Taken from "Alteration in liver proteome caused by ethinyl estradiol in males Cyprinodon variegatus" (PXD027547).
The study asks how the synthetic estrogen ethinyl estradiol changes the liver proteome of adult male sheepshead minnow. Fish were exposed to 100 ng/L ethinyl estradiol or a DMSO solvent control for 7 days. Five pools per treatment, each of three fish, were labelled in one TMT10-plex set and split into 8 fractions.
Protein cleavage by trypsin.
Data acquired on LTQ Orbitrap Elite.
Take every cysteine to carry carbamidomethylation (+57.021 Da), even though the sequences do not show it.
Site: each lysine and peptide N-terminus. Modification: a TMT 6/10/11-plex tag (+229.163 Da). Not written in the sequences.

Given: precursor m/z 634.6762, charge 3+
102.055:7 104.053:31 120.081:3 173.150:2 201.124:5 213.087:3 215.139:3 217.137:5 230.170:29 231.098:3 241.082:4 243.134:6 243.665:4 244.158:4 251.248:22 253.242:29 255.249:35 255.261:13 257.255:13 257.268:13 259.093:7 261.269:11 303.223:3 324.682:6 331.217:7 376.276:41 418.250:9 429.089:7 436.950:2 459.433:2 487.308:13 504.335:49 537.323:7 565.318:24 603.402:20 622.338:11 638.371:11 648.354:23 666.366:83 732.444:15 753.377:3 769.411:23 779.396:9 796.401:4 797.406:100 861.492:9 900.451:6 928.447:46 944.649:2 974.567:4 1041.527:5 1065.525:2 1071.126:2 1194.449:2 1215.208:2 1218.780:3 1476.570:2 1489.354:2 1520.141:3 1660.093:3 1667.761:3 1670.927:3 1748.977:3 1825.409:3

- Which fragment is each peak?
  y1 376.276, y2 504.335, y3 603.402, y4 732.444, y5 861.492, y6 974.567, b1 331.217, b2 418.250, b3 565.318, b4 666.366, b5 797.406, b6 928.447, b7 1041.527, y2-NH3 487.308, y2-NH3++ 244.158, b4-H2O 648.354, b5-H2O 779.396, a1 303.223, a3 537.323, a4 638.371, a5 769.411, a6 900.451, IE-CO internal 215.139, EE-CO internal 231.098, EE-H2O internal 241.082, IE internal 243.134, EE internal 259.093, immonium E 102.055, immonium M 104.053, immonium F 120.081, whole tag 230.170

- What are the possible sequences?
  TSFTMMIEEVQK, 0.99

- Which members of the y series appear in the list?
  y1, y2, y3, y4, y5 and y6.

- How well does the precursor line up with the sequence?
  The deviation from the calculated m/z of 634.6754 is +1.2 ppm.